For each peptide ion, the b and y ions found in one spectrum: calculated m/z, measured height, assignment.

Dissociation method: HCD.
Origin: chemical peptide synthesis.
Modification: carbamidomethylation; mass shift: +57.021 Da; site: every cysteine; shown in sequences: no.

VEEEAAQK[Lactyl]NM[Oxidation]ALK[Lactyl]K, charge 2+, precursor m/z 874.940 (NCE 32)
<peaks>
147.113; I=61 [y1]
229.118; I=100 [b2]
347.229; I=47 [y2]
358.161; I=43 [b3]
460.313; I=21 [y3]
487.203; I=12 [b4]
531.350; I=10 [y4]
558.241; I=3 [b5]
678.385; I=25 [y5]
757.336; I=18 [b7]
792.428; I=42 [y6]
957.452; I=12 [b8]
992.544; I=66 [y7]
1071.495; I=2 [b9]
1120.603; I=38 [y8]
1191.640; I=38 [y9]
1262.677; I=40 [y10]
1391.720; I=10 [y11]
1520.762; I=15 [y12]
1649.805; I=2 [y13]
</peaks>

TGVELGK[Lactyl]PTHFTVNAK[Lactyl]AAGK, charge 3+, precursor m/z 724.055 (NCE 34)
<peaks>
147.113; I=24 [y1]
159.076; I=83 [b2]
204.134; I=45 [y2]
258.145; I=100 [b3]
275.171; I=53 [y3]
346.208; I=55 [y4]
387.187; I=48 [b4]
500.271; I=13 [b5]
546.325; I=16 [y5]
608.328; I=31 [y11²⁺]
617.362; I=18 [y6]
707.378; I=90 [y13²⁺]
731.405; I=30 [y7]
807.436; I=26 [y14²⁺]
830.473; I=13 [y8]
835.947; I=72 [y15²⁺]
854.462; I=5 [b8]
892.489; I=57 [y16²⁺]
931.521; I=50 [y9]
948.497; I=25 [b17²⁺]
957.010; I=41 [y17²⁺]
1035.055; I=6 [y19²⁺]
1078.589; I=49 [y10]
1215.648; I=15 [y11]
1316.696; I=8 [y12]
1413.749; I=72 [y13]
</peaks>

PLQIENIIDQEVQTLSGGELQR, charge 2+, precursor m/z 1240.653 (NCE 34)
<peaks>
175.119; I=14 [y1]
211.144; I=21 [b2]
303.178; I=6 [y2]
339.203; I=100 [b3]
416.262; I=10 [y3]
452.287; I=19 [b4]
545.304; I=2 [y4]
581.329; I=20 [b5]
602.326; I=4 [y5]
659.347; I=17 [y6]
695.372; I=26 [b6]
746.379; I=30 [y7]
808.456; I=27 [b7]
859.463; I=13 [y8]
921.540; I=3 [b8]
960.511; I=21 [y9]
1036.567; I=4 [b9]
1071.556; I=6 [y19²⁺]
1088.569; I=23 [y10]
1164.626; I=2 [b10]
1187.638; I=17 [y11]
1293.668; I=2 [b11]
1316.680; I=11 [y12]
1392.737; I=1 [b12]
1444.739; I=18 [y13]
1559.766; I=23 [y14]
1672.850; I=23 [y15]
1785.934; I=3 [y16]
1899.977; I=4 [y17]
</peaks>

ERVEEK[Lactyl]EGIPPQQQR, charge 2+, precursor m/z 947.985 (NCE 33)
<peaks>
175.119; I=53 [y1]
286.151; I=13 [b2]
431.236; I=11 [y3]
514.262; I=11 [b4]
643.305; I=19 [b5]
656.347; I=13 [y5]
753.400; I=100 [y6]
883.463; I=29 [y14²⁺]
923.506; I=38 [y8]
972.463; I=24 [b7]
1029.485; I=22 [b8]
1052.548; I=10 [y9]
1142.569; I=84 [b9]
1252.664; I=25 [y10]
1381.707; I=13 [y11]
1609.818; I=13 [y13]
</peaks>

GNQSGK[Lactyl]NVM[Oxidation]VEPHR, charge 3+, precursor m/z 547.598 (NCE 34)
<peaks>
172.072; I=23 [b2]
175.119; I=24 [y1]
205.119; I=8 [y3²⁺]
300.130; I=6 [b3]
312.178; I=6 [y2]
387.162; I=3 [b4]
392.692; I=7 [y6²⁺]
409.231; I=100 [y3]
429.209; I=1 [b8²⁺]
442.226; I=6 [y7²⁺]
444.184; I=1 [b5]
499.248; I=5 [y8²⁺]
538.273; I=35 [y4]
599.306; I=4 [y9²⁺]
627.817; I=4 [y10²⁺]
637.342; I=48 [y5]
644.300; I=1 [b6]
671.333; I=4 [y11²⁺]
758.343; I=1 [b7]
784.377; I=36 [y6]
857.411; I=1 [b8]
883.445; I=10 [y7]
997.488; I=17 [y8]
1254.626; I=1 [y10]
</peaks>

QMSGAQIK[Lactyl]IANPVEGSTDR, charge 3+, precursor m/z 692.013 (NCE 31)
<peaks>
175.119; I=67 [y1]
290.146; I=7 [y2]
347.138; I=2 [b3]
404.160; I=9 [b4]
430.709; I=21 [y8²⁺]
458.731; I=45 [b8²⁺]
475.197; I=2 [b5]
478.226; I=10 [y4]
535.247; I=46 [y5]
603.255; I=6 [b6]
656.340; I=4 [b12²⁺]
664.290; I=66 [y6]
763.358; I=17 [y7]
770.395; I=5 [b14²⁺]
860.411; I=100 [y8]
864.450; I=2 [y16²⁺]
916.456; I=22 [b8]
974.454; I=36 [y9]
1029.540; I=2 [b9]
1045.491; I=65 [y10]
1158.575; I=20 [y11]
</peaks>

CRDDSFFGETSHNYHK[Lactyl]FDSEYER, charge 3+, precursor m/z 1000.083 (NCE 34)
<peaks>
175.119; I=100 [y1]
467.225; I=23 [y3]
641.789; I=25 [y9²⁺]
683.299; I=87 [y5]
780.342; I=17 [y11²⁺]
798.326; I=24 [y6]
892.387; I=24 [y13²⁺]
945.395; I=71 [y7]
985.383; I=32 [b8]
1109.477; I=17 [y17²⁺]
1145.511; I=75 [y8]
1282.570; I=45 [y9]
1445.633; I=40 [y10]
1559.676; I=19 [y11]
</peaks>

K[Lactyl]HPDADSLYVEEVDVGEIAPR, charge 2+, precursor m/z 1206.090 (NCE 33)
<peaks>
175.119; I=11 [y1]
272.172; I=8 [y2]
338.182; I=100 [b2]
642.357; I=6 [y6]
741.425; I=15 [y7]
856.452; I=6 [y8]
955.521; I=4 [y9]
1084.563; I=7 [y10]
1213.606; I=11 [y11]
1312.674; I=9 [y12]
1475.738; I=14 [y13]
1675.854; I=6 [y15]
1861.918; I=7 [y17]
</peaks>